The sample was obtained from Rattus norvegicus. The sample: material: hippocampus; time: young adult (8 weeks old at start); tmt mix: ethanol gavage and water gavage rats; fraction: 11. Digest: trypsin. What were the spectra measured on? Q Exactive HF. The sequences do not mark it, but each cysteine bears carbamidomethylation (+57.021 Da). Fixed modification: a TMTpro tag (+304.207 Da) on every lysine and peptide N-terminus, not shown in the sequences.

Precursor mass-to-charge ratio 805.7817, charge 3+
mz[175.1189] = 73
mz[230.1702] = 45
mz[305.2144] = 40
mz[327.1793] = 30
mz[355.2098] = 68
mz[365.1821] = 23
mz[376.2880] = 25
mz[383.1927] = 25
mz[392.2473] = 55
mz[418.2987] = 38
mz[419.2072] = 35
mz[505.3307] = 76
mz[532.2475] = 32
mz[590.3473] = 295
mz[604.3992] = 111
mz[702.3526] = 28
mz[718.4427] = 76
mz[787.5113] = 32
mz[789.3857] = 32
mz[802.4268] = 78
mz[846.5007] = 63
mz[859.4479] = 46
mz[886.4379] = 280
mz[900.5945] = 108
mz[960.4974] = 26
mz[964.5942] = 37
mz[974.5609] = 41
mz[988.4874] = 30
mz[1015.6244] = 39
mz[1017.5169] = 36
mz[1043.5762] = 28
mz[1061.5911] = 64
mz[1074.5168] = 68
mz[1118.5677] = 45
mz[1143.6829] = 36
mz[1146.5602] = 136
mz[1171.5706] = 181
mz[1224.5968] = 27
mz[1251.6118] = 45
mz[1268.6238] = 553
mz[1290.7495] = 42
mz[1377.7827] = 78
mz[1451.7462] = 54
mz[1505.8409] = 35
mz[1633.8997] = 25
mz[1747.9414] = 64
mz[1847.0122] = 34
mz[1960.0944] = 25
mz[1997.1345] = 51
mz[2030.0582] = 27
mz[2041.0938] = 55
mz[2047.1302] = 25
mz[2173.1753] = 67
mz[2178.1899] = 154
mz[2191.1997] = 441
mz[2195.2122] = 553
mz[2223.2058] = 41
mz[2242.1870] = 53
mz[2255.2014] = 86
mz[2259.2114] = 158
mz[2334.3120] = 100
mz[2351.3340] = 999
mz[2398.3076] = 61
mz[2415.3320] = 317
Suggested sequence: SLVNQQSFQDIKPM[+15.9949]R - very likely, 85%; other - long shot, 15%
Chemical formula: C93[13C]14H177N25[15N]4O31S | Calculated monoisotopic mass: 2414.3237 Da | Error: -0.2 ppm | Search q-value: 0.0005 | Measured neutral mass: 2414.323 Da | Peptide ends: one end was not made by the enzyme
Ion assignments: 175.12 -> y1, 305.21 -> intact tag, 355.21 -> y3-CH4SO, 392.25 -> b1, 419.21 -> y3, 505.33 -> b2, 604.40 -> b3, 718.44 -> b4, 787.51 -> y4-CH4SO, 846.50 -> b5, 900.59 -> y5-CH4SO, 964.59 -> y5, 974.56 -> b6, 1015.62 -> y6-CH4SO, 1043.58 -> b7-H2O, 1061.59 -> b7, 1143.68 -> y7-CH4SO, 1290.75 -> y8-CH4SO, 1377.78 -> y9-CH4SO, 1451.75 -> b10, 1505.84 -> y10-CH4SO, 1633.90 -> y11-CH4SO, 1747.94 -> y12-CH4SO, 1847.01 -> y13-CH4SO, 1960.09 -> y14-CH4SO, 1997.13 -> b12, 2223.21 -> b14-H2O, 2415.33 -> prec